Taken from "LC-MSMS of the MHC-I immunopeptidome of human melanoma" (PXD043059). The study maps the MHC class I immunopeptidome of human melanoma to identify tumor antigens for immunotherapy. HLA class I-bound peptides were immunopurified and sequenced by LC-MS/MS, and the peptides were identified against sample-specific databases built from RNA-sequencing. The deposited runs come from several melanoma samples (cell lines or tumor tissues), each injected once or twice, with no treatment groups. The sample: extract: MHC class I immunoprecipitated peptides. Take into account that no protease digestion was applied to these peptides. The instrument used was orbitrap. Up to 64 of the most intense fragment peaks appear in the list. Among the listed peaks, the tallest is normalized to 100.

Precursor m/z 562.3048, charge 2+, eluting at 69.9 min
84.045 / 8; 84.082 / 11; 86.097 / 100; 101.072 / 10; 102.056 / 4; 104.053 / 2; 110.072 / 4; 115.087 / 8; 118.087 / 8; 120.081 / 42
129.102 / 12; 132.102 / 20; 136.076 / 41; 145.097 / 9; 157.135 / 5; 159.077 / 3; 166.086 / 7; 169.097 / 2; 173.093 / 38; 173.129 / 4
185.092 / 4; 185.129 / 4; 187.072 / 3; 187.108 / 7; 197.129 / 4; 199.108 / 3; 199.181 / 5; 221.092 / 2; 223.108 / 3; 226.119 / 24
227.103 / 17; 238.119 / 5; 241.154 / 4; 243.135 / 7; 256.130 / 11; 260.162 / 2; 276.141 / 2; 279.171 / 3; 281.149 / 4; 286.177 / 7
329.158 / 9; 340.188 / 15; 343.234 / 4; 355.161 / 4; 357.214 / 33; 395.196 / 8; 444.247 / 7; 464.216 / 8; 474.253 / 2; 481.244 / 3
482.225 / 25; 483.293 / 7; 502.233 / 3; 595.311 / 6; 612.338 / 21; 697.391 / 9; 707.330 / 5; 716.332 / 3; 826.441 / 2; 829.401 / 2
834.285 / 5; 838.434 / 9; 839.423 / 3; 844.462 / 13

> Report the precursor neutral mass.
In daltons, 1122.595, from (m/z − 1.00728) × 2.

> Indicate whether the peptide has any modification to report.
No, nothing to report.

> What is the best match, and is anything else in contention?
1. TAIPEPASPQL [secure]

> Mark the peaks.
mz,ion
84.045,imm. E-H2O
86.097,imm. L/I
101.072,imm. Q
102.056,imm. E
132.102,y1
145.097,a2
157.135,internal AI-CO
159.077,internal AS
169.097,internal PA
173.093,b2
185.092,internal SP
185.129,internal AI
199.108,internal PE-CO
226.119,internal PQ
227.103,internal PE
238.119,internal PAS-H2O
243.135,y2-NH3
256.130,internal PAS
260.162,y2
286.177,b3
340.188,y3-NH3
357.214,y3
395.196,internal PEPA
444.247,y4
481.244,internal PASPQ
482.225,internal PEPAS
595.311,y6-NH3
612.338,y6
838.434,y8

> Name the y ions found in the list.
y1, y2, y3, y4, y6 and y8.

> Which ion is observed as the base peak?
m/z 86.097 is assigned as imm. L/I, that is, the immonium ion of leucine or isoleucine.

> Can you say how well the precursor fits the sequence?
Theory gives m/z 562.3033; the error is then +2.6 ppm.